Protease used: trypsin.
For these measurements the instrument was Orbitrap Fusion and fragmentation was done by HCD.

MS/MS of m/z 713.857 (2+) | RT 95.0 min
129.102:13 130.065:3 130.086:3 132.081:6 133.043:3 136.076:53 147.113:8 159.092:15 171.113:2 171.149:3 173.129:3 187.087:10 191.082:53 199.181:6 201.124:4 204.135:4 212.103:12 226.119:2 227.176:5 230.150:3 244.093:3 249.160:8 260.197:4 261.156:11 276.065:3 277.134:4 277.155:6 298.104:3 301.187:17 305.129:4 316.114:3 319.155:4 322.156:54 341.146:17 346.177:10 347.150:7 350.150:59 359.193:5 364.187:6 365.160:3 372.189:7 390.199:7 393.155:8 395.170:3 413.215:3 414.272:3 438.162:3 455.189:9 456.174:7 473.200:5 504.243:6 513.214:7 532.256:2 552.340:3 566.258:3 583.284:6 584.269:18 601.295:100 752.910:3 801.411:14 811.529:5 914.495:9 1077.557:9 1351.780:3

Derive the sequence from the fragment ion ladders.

The neutral mass of the precursor (m/z 713.857, 2+) is 1425.699 Da.

The y series is read from the C-terminus and starts from water plus a proton (19.018):
y1 147.113: +128.095 = K
y2 261.156: +114.043 = N
y3 390.199: +129.043 = E
y4 504.243: +114.044 = N
y5 601.295: +97.052 = P
y7 801.411: +200.116 = a gap that may be L/I + S, or T + V (this step gives no order)
y8 914.495: +113.084 = L/I
y9 1077.557: +163.062 = Y
Last y ion to MH+: 349.15 = a gap that may be W + Y (this step gives no order)

b ladder, starting at 1.007 for a proton, read from the N-terminus:
b2 350.150: +349.143 = a gap that may be W + Y (this step gives no order)
b3 513.214: +163.064 = Y

These steps get as far as <gap 349.143>YL<gap 200.116>PNENK, leaving the gaps open. L = Leu or Ile.

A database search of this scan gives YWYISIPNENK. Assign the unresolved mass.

349.143 Da is YW, whose residues add up to 349.143.
200.116 Da is SI, whose residues add up to 200.116.
Total: 1425.693 Da calculated, 1425.699 Da from the precursor.

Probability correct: 99%
Annotation:
129.10: y1-18
130.09: y1-17
136.08: Y immonium
147.11: y1
159.09: W immonium
173.13: IS-28 internal
201.12: IS internal
212.10: PN internal
244.09: NE internal
249.16: YI-28 internal
261.16: y2
277.16: YI internal
322.16: a2
341.15: PNE internal
346.18: YIS-18 internal
350.15: b2
364.19: YIS internal
372.19: y3-18
390.20: y3
455.19: PNEN internal
504.24: y4
513.21: b3
583.28: y5-18
584.27: y5-17
601.30: y5
801.41: y7
914.50: y8
1077.56: y9